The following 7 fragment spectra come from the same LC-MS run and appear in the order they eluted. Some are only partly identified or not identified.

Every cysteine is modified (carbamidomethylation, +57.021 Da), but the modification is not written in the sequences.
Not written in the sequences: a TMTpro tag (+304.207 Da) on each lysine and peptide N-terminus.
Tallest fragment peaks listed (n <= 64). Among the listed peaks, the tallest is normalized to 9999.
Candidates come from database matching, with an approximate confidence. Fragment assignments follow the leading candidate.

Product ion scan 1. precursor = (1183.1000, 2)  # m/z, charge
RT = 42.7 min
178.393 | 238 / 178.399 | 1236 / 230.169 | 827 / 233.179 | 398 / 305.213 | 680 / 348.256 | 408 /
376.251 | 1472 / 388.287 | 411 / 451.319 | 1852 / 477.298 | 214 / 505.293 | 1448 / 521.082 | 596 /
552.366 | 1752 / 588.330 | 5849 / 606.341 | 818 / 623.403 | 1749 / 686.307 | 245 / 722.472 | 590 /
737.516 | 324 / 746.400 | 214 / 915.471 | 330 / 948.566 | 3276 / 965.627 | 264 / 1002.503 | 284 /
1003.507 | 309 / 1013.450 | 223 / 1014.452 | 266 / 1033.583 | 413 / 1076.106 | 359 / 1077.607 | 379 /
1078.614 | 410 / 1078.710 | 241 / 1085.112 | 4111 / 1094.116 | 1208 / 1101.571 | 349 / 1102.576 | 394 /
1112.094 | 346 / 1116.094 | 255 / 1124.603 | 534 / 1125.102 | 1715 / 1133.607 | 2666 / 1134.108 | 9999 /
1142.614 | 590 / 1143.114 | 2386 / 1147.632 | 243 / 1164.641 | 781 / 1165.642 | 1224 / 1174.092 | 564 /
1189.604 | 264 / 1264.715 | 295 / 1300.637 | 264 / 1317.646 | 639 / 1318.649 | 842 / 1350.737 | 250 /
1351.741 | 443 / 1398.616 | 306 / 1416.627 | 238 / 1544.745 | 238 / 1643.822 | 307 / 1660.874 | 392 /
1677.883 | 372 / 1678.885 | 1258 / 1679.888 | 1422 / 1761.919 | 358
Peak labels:
- 451.32: y1+
- 552.37: y2+
- 623.40: y3+
- 722.47: y4+
- 948.57: y6+
- 1077.61: y7+
- 1164.64: y8+
- 1350.74: y10+
- 1677.88: y13+
- 376.25: b1+
- 505.29: b2+
- 686.31: b3+
- 1013.45: b6+
- 588.33: b3-H3PO4+
- 915.47: b6-H3PO4+
- 1002.50: b7-H3PO4+
- 1101.57: b8-H3PO4+
- 1317.65: b10-H3PO4+
- 348.26: a1+
- 477.30: a2+
- 305.21: tag ion
- 1003.51: b7-H3PO4+ iso1
- 1014.45: b6+ iso1
- 1078.61: y7+ iso1
- 1102.58: b8-H3PO4+ iso1
- 1165.64: y8+ iso1
- 1318.65: b10-H3PO4+ iso1
- 1351.74: y10+ iso1
- 1678.89: y13+ iso1
- 1679.89: y13+ iso2
Call: AET[Phospho]PTESVSEPEVATK picked at isotope +2
Match confidence: 0.98

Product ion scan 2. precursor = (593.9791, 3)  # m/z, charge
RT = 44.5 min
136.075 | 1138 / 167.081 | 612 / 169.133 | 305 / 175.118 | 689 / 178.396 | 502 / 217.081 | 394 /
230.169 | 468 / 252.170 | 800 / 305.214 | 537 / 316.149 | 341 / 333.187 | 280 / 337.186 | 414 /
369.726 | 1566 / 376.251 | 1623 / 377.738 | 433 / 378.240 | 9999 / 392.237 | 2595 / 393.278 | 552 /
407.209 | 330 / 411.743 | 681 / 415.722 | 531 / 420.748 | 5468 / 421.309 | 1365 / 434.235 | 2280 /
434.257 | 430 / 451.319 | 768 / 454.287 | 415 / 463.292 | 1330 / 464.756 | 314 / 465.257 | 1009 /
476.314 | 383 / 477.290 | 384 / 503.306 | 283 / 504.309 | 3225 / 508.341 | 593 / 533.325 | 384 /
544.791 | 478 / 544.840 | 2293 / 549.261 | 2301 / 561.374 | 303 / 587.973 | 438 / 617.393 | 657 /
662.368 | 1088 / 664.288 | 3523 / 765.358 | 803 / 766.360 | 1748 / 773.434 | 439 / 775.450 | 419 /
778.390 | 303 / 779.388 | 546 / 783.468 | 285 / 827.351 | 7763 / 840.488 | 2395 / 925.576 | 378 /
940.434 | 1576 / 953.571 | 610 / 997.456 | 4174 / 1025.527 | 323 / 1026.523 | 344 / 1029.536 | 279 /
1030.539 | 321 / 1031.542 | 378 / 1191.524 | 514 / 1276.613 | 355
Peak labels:
- 175.12: y1+
- 333.19: y3+
- 434.24: y4+
- 549.26: y5+
- 664.29: y6+
- 827.35: y7+
- 940.43: y8+
- 997.46: y9+
- 1276.61: y12+
- 376.25: b1+
- 504.31: b2+
- 617.39: b3+
- 783.47: b5+
- 840.49: b6+
- 953.57: b7+
- 476.31: a2+
- 925.58: a7+
- 587.97: parent-H2O+++
- 167.08: int S[Dehydrated]P
- 217.08: int DT
- 337.19: int LS[Dehydrated]PG
- 136.08: Y immonium
- 305.21: tag ion
Call: AQLS[Dehydrated]PGIYDDTSAR
Match confidence: 0.90

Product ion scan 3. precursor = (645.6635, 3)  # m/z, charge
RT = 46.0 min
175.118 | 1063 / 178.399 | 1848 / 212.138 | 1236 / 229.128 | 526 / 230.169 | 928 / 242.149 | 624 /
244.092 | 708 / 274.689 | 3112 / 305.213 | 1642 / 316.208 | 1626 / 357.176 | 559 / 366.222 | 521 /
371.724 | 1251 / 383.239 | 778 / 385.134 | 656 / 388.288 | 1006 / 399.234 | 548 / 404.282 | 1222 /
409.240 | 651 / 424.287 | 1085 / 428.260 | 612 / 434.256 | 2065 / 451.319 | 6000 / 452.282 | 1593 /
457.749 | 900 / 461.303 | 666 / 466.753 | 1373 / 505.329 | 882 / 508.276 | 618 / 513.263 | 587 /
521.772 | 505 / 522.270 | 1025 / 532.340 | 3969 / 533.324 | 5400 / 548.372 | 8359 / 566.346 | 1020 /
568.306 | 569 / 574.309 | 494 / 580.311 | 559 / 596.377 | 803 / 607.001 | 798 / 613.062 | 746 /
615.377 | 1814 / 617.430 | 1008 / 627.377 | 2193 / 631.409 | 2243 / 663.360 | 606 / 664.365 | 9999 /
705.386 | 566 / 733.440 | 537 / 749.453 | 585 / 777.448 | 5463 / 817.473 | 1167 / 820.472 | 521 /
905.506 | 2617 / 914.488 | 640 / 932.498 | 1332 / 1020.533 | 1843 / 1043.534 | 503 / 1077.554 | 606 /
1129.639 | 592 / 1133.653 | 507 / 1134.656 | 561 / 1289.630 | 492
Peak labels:
- 451.32: y1+
- 548.37: y2+
- 274.69: y2++
- 434.26: b1+
- 533.32: b2+
- 664.37: b3+
- 777.45: b4+
- 905.51: b5+
- 1020.53: b6+
- 1077.55: b7+
- 631.41: y3-H3PO4+
- 316.21: y3-H3PO4++
- 817.47: y5-H3PO4+
- 409.24: y5-H3PO4++
- 932.50: y6-H3PO4+
- 466.75: y6-H3PO4++
- 1289.63: b9-H3PO4+
- 505.33: a2+
- 749.45: a4+
- 242.15: int LQ
- 244.09: int QN[Deamidated]
- 357.18: int LQN[Deamidated]
- 305.21: tag ion
Call: EVMLQN[Deamidated]GET[Phospho]PK
Match confidence: 0.90

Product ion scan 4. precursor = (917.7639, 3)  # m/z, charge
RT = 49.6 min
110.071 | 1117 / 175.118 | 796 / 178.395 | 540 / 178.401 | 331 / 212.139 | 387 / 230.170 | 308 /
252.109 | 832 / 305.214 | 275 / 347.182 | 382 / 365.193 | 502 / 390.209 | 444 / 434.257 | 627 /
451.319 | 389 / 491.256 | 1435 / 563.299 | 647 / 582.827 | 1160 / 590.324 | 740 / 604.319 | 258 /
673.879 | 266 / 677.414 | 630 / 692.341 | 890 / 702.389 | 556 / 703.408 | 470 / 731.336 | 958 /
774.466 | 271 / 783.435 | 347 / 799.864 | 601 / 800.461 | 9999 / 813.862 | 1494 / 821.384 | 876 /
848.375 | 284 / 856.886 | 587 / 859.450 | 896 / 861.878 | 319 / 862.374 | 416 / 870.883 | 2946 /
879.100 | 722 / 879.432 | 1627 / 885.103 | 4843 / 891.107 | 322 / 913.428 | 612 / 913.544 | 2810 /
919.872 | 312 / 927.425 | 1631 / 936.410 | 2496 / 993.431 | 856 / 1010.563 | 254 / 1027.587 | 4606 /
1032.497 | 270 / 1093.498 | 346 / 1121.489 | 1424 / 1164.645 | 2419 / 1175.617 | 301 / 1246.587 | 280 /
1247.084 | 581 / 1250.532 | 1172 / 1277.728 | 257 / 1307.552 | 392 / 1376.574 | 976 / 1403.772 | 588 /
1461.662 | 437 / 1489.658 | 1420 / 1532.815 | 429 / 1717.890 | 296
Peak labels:
- 175.12: y1+
- 390.21: y3+
- 491.26: y4+
- 590.32: y5+
- 703.41: y6+
- 800.46: y7+
- 913.54: y8+
- 1027.59: y9+
- 1164.65: y10+
- 582.83: y10++
- 1277.73: y11+
- 434.26: b1+
- 563.30: b2+
- 692.34: b3+
- 821.38: b4+
- 936.41: b5+
- 993.43: b6+
- 1121.49: b7+
- 1250.53: b8+
- 1307.55: b9+
- 919.87: b13++
- 783.44: y7-NH3+
- 1010.56: y9-NH3+
- 673.88: y12-H3PO4++
- 1403.77: y13-H3PO4+
- 702.39: y13-H3PO4++
- 1532.82: y14-H3PO4+
- 1717.89: y16-H3PO4+
- 859.45: y16-H3PO4++
- 1376.57: b10-H3PO4+
- 1489.66: b11-H3PO4+
- 813.86: b12-H3PO4++
- 870.88: b13-H3PO4++
- 927.43: b14-H3PO4++
- 1032.50: b16-H3PO4++
- 1093.50: a7+
- 885.10: parent-H3PO4+++
- 252.11: int HN
- 365.19: int IHN
- 110.07: H immonium
- 305.21: tag ion
Call: EEEEDGQEGS[Phospho]IHNLPLVTSQR
Match confidence: 0.99

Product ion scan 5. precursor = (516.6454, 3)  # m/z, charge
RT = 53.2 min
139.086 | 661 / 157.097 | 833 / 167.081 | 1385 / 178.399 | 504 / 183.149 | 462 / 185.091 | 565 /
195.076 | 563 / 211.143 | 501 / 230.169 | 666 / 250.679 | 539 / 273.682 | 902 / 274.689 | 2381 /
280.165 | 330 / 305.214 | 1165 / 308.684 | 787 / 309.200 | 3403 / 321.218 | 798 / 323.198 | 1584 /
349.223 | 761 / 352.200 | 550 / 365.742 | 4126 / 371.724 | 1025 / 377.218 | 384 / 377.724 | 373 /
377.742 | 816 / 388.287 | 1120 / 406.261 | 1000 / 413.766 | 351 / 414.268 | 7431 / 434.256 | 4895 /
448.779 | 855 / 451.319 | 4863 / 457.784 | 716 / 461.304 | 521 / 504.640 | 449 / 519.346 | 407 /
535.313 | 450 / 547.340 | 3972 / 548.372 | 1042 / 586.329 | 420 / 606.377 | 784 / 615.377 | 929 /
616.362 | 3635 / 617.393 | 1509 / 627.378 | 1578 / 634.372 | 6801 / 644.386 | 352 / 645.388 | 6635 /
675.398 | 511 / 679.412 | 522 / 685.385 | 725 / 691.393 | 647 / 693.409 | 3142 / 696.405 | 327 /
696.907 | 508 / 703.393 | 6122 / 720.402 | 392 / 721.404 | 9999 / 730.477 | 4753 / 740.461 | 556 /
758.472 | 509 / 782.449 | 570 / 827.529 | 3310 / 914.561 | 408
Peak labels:
- 451.32: y1+
- 548.37: y2+
- 274.69: y2++
- 617.39: y3+
- 309.20: y3++
- 730.48: y4+
- 365.74: y4++
- 827.53: y5+
- 414.27: y5++
- 914.56: y6+
- 457.78: y6++
- 434.26: b1+
- 547.34: b2+
- 634.37: b3+
- 721.40: b4+
- 448.78: y6-H2O++
- 616.36: b3-H2O+
- 703.39: b4-H2O+
- 406.26: a1+
- 519.35: a2+
- 606.38: a3+
- 693.41: a4+
- 139.09: int S[Dehydrated]P-CO
- 157.10: int SP-CO
- 167.08: int S[Dehydrated]P
- 183.15: int PI-CO
- 185.09: int SP
- 211.14: int PI
- 280.17: int PIS[Dehydrated]
- 377.22: int PIS[Dehydrated]P
- 305.21: tag ion
Call: ELSSPIS[Dehydrated]PK
Match confidence: 0.90

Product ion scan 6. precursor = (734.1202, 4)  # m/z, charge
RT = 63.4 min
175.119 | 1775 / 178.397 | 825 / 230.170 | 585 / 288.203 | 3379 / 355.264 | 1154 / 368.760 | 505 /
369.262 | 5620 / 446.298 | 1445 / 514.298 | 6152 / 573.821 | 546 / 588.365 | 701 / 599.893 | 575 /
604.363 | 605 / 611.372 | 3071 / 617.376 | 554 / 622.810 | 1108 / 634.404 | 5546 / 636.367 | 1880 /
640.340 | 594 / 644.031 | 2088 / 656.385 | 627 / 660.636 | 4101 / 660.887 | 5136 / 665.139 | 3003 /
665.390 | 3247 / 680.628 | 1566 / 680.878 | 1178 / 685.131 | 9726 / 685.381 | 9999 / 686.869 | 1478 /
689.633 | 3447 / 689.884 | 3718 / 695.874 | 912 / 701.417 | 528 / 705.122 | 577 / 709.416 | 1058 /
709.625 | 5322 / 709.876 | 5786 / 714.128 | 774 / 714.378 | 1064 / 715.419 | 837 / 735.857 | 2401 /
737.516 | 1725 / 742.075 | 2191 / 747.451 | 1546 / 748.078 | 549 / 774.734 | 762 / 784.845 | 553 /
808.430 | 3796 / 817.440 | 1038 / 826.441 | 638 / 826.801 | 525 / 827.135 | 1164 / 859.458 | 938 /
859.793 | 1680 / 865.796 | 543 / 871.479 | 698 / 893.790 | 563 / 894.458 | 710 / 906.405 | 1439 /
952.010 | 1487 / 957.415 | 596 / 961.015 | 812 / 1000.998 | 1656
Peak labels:
- 175.12: y1+
- 288.20: y2+
- 514.30: y4+
- 906.41: y8+
- 784.85: y13++
- 737.52: b1+
- 369.26: b1++
- 446.30: b3++
- 599.89: b6++
- 640.34: y6-H3PO4+
- 808.43: y8-H3PO4+
- 622.81: y11-H3PO4++
- 735.86: y13-H3PO4++
- 634.40: b7-H3PO4++
- 747.45: b9-H3PO4++
- 709.63: parent-H3PO4++++
- 709.88: parent-H3PO4++++ iso1
Call: KPGPPLS[Phospho]PEIRS[Phospho]PAGS[Phospho]PELR
Match confidence: 0.98

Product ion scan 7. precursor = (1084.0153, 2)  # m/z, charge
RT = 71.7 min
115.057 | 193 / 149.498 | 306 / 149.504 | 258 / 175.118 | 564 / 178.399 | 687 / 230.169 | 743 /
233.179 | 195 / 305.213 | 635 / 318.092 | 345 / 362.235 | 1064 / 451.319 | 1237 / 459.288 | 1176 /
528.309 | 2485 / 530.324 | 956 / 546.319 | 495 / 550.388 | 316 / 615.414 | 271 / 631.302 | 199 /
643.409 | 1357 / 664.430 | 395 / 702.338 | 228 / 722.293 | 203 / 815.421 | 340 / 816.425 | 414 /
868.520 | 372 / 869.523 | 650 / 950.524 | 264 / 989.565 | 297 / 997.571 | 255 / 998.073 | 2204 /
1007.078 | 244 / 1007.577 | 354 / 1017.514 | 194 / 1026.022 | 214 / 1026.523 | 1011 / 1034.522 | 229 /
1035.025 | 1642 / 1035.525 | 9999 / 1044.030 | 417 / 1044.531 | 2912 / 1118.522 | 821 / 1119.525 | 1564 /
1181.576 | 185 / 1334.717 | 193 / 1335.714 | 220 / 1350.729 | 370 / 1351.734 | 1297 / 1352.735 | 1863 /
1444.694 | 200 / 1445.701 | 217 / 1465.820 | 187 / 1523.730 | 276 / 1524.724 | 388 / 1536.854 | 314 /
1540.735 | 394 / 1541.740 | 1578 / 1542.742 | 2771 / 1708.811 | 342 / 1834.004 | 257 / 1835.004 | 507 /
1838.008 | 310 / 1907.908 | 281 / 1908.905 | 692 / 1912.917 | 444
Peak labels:
- 175.12: y1+
- 1118.52: y10+
- 1540.74: y14+
- 362.24: b1+
- 459.29: b2+
- 528.31: b3-H3PO4+
- 950.52: b7-H3PO4+
- 1034.52: parent-H3PO4++
- 305.21: tag ion
- 1035.03: parent-H3PO4++ iso1
- 1119.53: y10+ iso1
- 1541.74: y14+ iso1
- 1542.74: y14+ iso2
Call: GPS[Phospho]PPLN[Deamidated]GNILSCSPDR picked at isotope +1
Match confidence: 0.50

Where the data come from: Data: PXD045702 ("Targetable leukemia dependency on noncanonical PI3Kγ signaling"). Taxon: Homo sapiens. Conditions of this sample: extract: phosphopeptide enrichment (Fe-NTA). Proteolysis was carried out with trypsin. MS/MS on Orbitrap Fusion Lumos, fragmentation by HCD.